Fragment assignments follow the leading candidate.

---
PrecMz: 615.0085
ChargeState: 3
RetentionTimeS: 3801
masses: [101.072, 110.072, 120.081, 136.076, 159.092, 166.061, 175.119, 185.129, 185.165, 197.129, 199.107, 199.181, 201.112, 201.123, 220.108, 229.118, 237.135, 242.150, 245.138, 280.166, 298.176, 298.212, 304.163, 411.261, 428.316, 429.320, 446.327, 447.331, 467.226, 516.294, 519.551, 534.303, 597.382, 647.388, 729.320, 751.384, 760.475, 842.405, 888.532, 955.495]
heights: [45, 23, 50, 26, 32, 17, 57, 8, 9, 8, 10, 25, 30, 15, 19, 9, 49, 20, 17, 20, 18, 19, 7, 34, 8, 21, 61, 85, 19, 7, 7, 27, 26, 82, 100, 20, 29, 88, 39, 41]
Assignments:
175.119: y1 +R
304.163: y2 +E
467.226: y3 +Y
729.320: y5 +DF
842.405: y6 +I
955.495: y7 +I
237.135: b2 +VH
534.303: b5 +PTV
647.388: b6 +L
760.475: b7 +L
888.532: b8 +Q
516.294: b5-H2O
199.107: internal-PT
201.123: internal-TV
229.118: internal-ID
242.150: internal-LQ
280.166: internal-PTV-H2O
298.176: internal-PTV
411.261: internal-PTVL
101.072: imm Q
110.072: imm H
120.081: imm F
136.076: imm Y
Best match: VHPTVLLQIIDFYER, very high
Molecular formula: C87H135N21O23
Precursor mass error: -0.2 ppm
Share of listed intensity explained: 66%
Bond coverage: 10 of 14
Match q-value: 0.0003
Stretches of unproven order: V1-H2, P3-V5, D11-F12

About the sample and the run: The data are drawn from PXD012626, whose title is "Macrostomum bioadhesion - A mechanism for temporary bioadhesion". The origin of the sample is Macrostomum lignano. Proteolytic enzyme: trypsin. Acquired on Q Exactive with HCD.